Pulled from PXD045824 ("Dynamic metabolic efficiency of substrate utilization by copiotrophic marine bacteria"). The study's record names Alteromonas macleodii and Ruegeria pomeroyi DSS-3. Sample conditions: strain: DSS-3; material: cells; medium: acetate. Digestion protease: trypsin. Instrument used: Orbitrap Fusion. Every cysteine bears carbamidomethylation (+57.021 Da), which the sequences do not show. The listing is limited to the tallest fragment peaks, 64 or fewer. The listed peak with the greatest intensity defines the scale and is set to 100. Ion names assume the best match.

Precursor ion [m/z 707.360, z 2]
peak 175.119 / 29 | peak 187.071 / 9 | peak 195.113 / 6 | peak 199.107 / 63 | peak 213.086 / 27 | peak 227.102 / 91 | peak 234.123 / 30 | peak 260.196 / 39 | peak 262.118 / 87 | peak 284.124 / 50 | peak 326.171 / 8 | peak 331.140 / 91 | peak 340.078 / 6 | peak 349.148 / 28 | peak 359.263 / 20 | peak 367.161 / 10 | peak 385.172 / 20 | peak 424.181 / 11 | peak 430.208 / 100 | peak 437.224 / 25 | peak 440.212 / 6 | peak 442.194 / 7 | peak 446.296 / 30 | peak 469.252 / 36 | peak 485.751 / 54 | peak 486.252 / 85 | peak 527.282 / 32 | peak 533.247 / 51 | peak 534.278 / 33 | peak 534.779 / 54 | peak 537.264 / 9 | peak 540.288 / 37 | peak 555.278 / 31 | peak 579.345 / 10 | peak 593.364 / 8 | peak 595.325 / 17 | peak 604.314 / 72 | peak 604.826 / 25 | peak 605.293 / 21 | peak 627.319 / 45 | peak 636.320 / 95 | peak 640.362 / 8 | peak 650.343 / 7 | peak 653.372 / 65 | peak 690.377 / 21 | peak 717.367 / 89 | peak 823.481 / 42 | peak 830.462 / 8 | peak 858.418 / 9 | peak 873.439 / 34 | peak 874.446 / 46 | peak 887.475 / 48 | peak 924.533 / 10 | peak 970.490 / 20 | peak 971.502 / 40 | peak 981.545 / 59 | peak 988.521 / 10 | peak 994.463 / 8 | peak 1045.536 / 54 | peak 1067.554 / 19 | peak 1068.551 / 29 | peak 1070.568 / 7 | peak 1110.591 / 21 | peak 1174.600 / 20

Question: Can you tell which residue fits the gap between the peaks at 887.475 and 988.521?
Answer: That is a gap of 101.046, so it matches threonine (T) (residue mass 101.048).

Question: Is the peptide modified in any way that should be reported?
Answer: Yes. Mods: oxidation on M14.

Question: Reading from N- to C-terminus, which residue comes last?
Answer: The residue is arginine (R).

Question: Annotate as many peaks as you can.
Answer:
175.119	y1+ +R
533.247	y5+
717.367	y7+ +IA
830.462	y8+ +I
887.475	y9+ +G
988.521	y10+ +T
1045.536	y11+ +G
1174.600	y12+ +E
636.320	y13++ +P
469.252	y5-CH4SO+
540.288	y6-CH4SO+
653.372	y7-CH4SO+
823.481	y9-CH4SO+
971.502	y10-NH3+
485.751	y10-H2O++
486.252	y10-NH3++
981.545	y11-CH4SO+
1110.591	y12-CH4SO+
627.319	y13-H2O++
284.124	PEG internal
385.172	PEGT internal
442.194	PEGTG internal
555.278	PEGTGI internal

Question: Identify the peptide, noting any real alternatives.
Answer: AAPEGTGIIAGGPM[Oxidation]R
Probability: 99%

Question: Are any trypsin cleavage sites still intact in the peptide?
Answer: None were missed.

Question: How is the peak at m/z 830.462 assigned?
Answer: The annotation at m/z 830.462 is y8+, which stands for the last 8 residues (IIAGGPMR), charge 1+.

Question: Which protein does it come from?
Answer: Small ribosomal subunit protein uS5 (rpsE, Q5LW41, Ruegeria pomeroyi), residues 109 to 123.